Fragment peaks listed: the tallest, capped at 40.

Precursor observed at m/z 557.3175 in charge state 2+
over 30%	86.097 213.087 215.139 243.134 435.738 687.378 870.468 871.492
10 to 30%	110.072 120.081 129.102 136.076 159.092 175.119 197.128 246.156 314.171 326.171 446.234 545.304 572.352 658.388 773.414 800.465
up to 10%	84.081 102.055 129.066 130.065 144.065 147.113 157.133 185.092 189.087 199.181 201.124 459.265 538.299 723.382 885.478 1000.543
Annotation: 175.12 y1 +R; 459.27 y4 +QVG; 572.35 y5 +I; 687.38 y6 +D; 800.47 y7 +I; 871.49 y8 +A; 1000.54 y9 +E; 243.13 b2 +LE; 314.17 b3 +A; 215.14 a2; 86.10 immonium L/I; 102.06 immonium E
Sequences that fit: {"LEAIDIQVGR": 0.99}
Mods: none
Theoretical neutral mass: 1112.6190 Da
Precursor error: +1.3 ppm
Intensity explained: 51%
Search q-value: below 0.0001
Protein's organism: Paracoccus denitrificans
Residues whose order the peaks leave open: Q7-G9
Likely co-fragmented peptide: EIPDLVAEAR (2+, m/z 556.80): 246.16 y2; 446.23 y4; 545.30 y5; 658.39 y6; 773.41 y7; 870.47 y8

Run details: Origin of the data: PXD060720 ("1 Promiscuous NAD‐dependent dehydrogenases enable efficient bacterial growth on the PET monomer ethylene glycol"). Organism: Paracoccus denitrificans SD1. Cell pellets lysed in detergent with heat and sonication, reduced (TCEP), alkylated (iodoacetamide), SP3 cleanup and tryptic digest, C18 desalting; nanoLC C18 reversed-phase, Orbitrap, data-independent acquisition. Sample conditions: material: cells. Digestion of the proteins employed trypsin. The spectra come from Orbitrap Exploris 480, and fragmentation was by HCD.